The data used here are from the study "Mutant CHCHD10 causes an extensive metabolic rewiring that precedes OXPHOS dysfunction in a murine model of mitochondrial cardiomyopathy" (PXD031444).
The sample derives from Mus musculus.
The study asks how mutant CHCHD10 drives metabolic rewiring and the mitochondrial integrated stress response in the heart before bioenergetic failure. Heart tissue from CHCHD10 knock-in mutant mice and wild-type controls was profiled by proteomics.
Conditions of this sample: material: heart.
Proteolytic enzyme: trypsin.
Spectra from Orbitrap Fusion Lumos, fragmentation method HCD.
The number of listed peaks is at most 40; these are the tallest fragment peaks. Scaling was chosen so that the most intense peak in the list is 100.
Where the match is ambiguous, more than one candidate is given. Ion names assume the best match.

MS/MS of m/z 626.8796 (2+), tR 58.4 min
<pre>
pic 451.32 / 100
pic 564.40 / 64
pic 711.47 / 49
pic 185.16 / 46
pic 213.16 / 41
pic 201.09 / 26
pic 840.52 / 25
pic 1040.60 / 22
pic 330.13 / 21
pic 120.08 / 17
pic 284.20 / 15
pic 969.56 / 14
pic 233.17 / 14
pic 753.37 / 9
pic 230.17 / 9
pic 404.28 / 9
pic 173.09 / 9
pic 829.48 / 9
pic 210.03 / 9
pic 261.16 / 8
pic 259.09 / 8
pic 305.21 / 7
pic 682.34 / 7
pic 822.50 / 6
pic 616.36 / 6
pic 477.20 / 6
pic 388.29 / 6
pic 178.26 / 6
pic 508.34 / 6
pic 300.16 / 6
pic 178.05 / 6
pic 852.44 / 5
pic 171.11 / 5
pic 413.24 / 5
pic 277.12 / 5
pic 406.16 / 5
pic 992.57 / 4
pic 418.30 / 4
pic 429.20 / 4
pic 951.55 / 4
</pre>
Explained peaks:
F immonium	120.08
int VA	171.11
int AE-CO	173.09
a2	185.16
int AE	201.09
b2	213.16
int FL-CO	233.17
int EE	259.09
int FL	261.16
int EF	277.12
b3	284.20
int VAE	300.16
intact tag	305.21
int AEE	330.13
int EEF	406.16
b4	413.24
int VAEE	429.20
y1	451.32
int AEEF	477.20
y2	564.40
y3	711.47
y4-H2O	822.50
y4	840.52
y5-H2O	951.55
y5	969.56
y6	1040.60
Candidates, best first:
1. IVAEEFLK[TMTpro] (0.99)
Modified residues: a TMTpro tag on K8
Chemical formula: C53[13C]7H98N10[15N]2O16
Intensity explained: 85%
Bonds covered: 6 of 7
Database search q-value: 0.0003
Source protein: Actin-related protein 2/3 complex subunit 4 (Arpc4, P59999)
Location: 159-166
Species: Mus musculus
Residues the ladder does not order: I1-V2